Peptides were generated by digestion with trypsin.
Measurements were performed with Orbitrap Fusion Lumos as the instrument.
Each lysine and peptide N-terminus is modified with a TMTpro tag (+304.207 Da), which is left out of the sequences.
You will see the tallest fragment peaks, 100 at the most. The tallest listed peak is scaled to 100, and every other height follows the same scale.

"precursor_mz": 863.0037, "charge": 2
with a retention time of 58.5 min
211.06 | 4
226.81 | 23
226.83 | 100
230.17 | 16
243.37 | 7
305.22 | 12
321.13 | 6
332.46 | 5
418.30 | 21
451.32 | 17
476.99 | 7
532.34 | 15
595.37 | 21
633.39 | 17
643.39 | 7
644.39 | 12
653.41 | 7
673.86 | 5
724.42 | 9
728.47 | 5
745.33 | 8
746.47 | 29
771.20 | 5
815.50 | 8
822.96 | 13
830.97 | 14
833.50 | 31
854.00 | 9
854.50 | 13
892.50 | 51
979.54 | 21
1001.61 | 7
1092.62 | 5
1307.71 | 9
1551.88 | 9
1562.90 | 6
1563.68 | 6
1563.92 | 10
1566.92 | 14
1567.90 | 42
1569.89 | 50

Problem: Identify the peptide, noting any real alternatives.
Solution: LNTLSPAEGSK [99%]

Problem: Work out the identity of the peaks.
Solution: intact tag at 305.22 | b1 at 418.30 | y1 at 451.32 | b2 at 532.34 | y3 at 595.37 | b3 at 633.39 | y4 at 724.42 | b4-H2O at 728.47 | b4 at 746.47 | b5-H2O at 815.50 | b5 at 833.50 | parent-H2O++ at 854.00 | parent-NH3++ at 854.50 | y6 at 892.50 | y7 at 979.54 | y8 at 1092.62 | y10 at 1307.71

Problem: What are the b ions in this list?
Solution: b1, b2, b3, b4 and b5.

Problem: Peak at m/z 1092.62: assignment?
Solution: For m/z 1092.62, the assignment is y8: the last 8 residues (LSPAEGSK), charge 1+.